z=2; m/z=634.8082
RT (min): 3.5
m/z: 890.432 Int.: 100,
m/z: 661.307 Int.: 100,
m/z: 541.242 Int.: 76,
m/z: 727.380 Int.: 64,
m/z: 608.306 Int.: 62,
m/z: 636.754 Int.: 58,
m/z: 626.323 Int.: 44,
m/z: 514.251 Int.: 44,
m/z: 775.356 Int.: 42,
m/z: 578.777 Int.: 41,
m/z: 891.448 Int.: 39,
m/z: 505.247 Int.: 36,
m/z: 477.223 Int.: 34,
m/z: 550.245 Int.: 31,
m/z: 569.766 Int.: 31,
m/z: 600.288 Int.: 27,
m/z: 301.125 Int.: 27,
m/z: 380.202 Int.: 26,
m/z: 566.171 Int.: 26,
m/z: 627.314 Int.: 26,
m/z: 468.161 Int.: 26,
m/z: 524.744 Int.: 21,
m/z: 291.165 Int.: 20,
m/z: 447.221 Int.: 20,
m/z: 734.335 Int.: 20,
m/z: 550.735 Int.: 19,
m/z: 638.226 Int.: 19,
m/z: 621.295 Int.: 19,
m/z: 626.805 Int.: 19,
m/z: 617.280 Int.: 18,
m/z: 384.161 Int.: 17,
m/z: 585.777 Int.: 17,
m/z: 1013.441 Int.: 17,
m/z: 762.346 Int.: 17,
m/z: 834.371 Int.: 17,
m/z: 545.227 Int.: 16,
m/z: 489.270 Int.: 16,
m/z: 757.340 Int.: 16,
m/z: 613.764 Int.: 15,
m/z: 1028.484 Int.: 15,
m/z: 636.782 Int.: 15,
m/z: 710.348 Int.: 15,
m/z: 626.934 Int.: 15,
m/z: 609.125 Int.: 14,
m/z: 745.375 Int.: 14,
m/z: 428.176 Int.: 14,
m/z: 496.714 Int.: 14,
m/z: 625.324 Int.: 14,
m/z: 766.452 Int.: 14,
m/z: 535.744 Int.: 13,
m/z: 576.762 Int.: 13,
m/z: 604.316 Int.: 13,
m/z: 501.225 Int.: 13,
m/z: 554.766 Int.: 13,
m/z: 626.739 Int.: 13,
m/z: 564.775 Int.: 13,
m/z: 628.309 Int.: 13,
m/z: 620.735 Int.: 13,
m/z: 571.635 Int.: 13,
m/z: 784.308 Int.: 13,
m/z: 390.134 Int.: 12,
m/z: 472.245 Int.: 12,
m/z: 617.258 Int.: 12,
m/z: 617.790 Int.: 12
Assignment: AALTHNPSGEGSK (tentative, 50%); anything else (tentative, 50%)
Peak assignments:
m/z: 890.432 Int.: 100 (?),
m/z: 661.307 Int.: 100 (y7),
m/z: 541.242 Int.: 76 (?),
m/z: 727.380 Int.: 64 (?),
m/z: 608.306 Int.: 62 (b6),
m/z: 636.754 Int.: 58 (?),
m/z: 626.323 Int.: 44 (?),
m/z: 514.251 Int.: 44 (?),
m/z: 775.356 Int.: 42 (y8),
m/z: 578.777 Int.: 41 (?),
m/z: 891.448 Int.: 39 (?),
m/z: 505.247 Int.: 36 (?),
m/z: 477.223 Int.: 34 (y5),
m/z: 550.245 Int.: 31 (?),
m/z: 569.766 Int.: 31 (?),
m/z: 600.288 Int.: 27 (?),
m/z: 301.125 Int.: 27 (?),
m/z: 380.202 Int.: 26 (?),
m/z: 566.171 Int.: 26 (?),
m/z: 627.314 Int.: 26 (?),
m/z: 468.161 Int.: 26 (?),
m/z: 524.744 Int.: 21 (?),
m/z: 291.165 Int.: 20 (y3),
m/z: 447.221 Int.: 20 (?),
m/z: 734.335 Int.: 20 (?),
m/z: 550.735 Int.: 19 (?),
m/z: 638.226 Int.: 19 (?),
m/z: 621.295 Int.: 19 (?),
m/z: 626.805 Int.: 19 (?),
m/z: 617.280 Int.: 18 (?),
m/z: 384.161 Int.: 17 (?),
m/z: 585.777 Int.: 17 (?),
m/z: 1013.441 Int.: 17 (y10),
m/z: 762.346 Int.: 17 (?),
m/z: 834.371 Int.: 17 (?),
m/z: 545.227 Int.: 16 (?),
m/z: 489.270 Int.: 16 (?),
m/z: 757.340 Int.: 16 (y8-H2O),
m/z: 613.764 Int.: 15 (?),
m/z: 1028.484 Int.: 15 (?),
m/z: 636.782 Int.: 15 (?),
m/z: 710.348 Int.: 15 (?),
m/z: 626.934 Int.: 15 (?),
m/z: 609.125 Int.: 14 (?),
m/z: 745.375 Int.: 14 (?),
m/z: 428.176 Int.: 14 (?),
m/z: 496.714 Int.: 14 (?),
m/z: 625.324 Int.: 14 (?),
m/z: 766.452 Int.: 14 (?),
m/z: 535.744 Int.: 13 (?),
m/z: 576.762 Int.: 13 (?),
m/z: 604.316 Int.: 13 (?),
m/z: 501.225 Int.: 13 (?),
m/z: 554.766 Int.: 13 (y11-H2O++),
m/z: 626.739 Int.: 13 (?),
m/z: 564.775 Int.: 13 (?),
m/z: 628.309 Int.: 13 (?),
m/z: 620.735 Int.: 13 (?),
m/z: 571.635 Int.: 13 (?),
m/z: 784.308 Int.: 13 (?),
m/z: 390.134 Int.: 12 (?),
m/z: 472.245 Int.: 12 (?),
m/z: 617.258 Int.: 12 (?),
m/z: 617.790 Int.: 12 (?)

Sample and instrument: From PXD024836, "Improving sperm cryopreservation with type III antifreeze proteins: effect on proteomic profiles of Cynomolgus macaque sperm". Experimental condition: organism: Macaca fascicularis; material: sperm. The proteins were cleaved with trypsin. Tandem mass spectra were obtained on timsTOF Pro.